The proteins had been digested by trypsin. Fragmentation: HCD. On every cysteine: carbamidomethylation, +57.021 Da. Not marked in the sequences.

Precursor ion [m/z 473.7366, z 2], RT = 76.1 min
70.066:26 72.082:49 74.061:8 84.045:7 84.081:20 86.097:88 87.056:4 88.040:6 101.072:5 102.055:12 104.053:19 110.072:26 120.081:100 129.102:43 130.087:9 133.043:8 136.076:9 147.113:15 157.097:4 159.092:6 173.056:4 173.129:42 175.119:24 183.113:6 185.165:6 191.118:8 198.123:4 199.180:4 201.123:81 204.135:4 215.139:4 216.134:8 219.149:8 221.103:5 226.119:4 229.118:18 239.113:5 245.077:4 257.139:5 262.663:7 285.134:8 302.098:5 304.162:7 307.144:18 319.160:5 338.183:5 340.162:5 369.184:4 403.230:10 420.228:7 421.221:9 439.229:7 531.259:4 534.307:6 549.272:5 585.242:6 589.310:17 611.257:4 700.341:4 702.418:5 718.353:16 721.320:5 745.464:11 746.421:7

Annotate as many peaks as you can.
- 175.119: y1 +R
- 304.162: y2 +E
- 403.230: y3 +V
- 589.310: y4 +W
- 718.353: y5 +E
- 229.118: b2 +DL
- 700.341: y5-H2O
- 88.040: a1
- 201.123: a2
- 72.082: imm V
- 84.045: imm E-H2O
- 86.097: imm L/I
- 102.055: imm E
- 159.092: imm W

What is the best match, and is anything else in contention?
1. DLEWVER	0.99
Further peaks fit a co-eluting peptide: SLHTLFGDELCK [z=3] - y1 147.113, y2 307.144, b3 338.183, y3 420.228, b4 439.229, y4 549.272, y6 721.320